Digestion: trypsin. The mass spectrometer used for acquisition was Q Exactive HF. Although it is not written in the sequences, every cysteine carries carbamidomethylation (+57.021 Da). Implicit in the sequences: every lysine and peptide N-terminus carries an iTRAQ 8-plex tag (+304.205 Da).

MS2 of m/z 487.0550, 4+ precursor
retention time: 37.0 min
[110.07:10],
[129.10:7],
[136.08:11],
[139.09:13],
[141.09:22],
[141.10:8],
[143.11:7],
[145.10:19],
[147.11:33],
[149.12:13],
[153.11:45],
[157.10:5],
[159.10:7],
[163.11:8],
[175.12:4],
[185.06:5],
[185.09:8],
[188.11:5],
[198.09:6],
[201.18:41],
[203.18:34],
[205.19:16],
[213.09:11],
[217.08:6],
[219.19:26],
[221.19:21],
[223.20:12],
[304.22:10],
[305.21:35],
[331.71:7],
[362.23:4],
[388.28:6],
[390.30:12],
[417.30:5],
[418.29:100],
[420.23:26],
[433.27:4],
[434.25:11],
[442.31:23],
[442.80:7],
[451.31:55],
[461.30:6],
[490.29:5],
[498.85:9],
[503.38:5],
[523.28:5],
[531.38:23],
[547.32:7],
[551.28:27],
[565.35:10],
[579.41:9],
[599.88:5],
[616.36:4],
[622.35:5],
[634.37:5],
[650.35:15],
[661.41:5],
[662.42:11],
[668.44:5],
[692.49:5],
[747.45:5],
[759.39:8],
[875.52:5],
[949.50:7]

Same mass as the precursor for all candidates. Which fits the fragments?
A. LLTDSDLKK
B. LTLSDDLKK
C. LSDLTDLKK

Pick A, LLTDSDLKK. In terms of matched b and y ions, the counts are 8 for A, 5 for B and 5 for C.

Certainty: 0.99
Matched peaks:
305.21,whole tag
390.30,a1
418.29,b1
442.31,y2²⁺
451.31,y1
498.85,y3²⁺
503.38,a2
531.38,b2
599.88,y5²⁺
661.41,int. DLK
747.45,b4
949.50,b6